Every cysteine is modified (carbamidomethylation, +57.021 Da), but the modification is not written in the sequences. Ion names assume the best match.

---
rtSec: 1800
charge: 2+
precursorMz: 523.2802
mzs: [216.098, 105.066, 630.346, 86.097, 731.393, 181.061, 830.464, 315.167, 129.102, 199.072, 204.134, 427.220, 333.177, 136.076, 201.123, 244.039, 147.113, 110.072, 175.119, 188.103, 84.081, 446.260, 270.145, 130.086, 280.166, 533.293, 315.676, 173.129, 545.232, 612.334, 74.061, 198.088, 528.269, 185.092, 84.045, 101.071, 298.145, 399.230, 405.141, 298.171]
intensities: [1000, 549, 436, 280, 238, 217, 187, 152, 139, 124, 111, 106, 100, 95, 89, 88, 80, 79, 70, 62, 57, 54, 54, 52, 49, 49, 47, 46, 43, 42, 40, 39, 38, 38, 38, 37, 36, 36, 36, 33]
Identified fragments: 74.06 immonium T, 84.05 immonium E-H2O, 84.08 immonium K-NH3, 86.10 immonium L/I, 101.07 immonium Q, 129.10 y1-H2O+, 130.09 y1-NH3+, 147.11 y1+, 173.13 internal VT-CO, 185.09 internal PS, 188.10 a2+, 198.09 b2-H2O+, 199.07 b2-NH3+, 201.12 internal VT, 204.13 y2+, 216.10 b2+, 315.17 b3+, 315.68 y6++, 333.18 y3+, 427.22 internal PSLE, 446.26 y4+, 533.29 y5+, 612.33 y6-H2O+, 630.35 y6+, 731.39 y7+, 830.46 y8+
Suggested sequence: SQVTPSLEGK - 99%
Calculated mass: 1044.5451 Da; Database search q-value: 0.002; Precursor neutral mass: 1044.546 Da; Peptide ends: one end was not made by the enzyme; Order not shown by the fragments: S1-Q2

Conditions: Enzyme used for proteolysis: trypsin. Peptides were fragmented with HCD.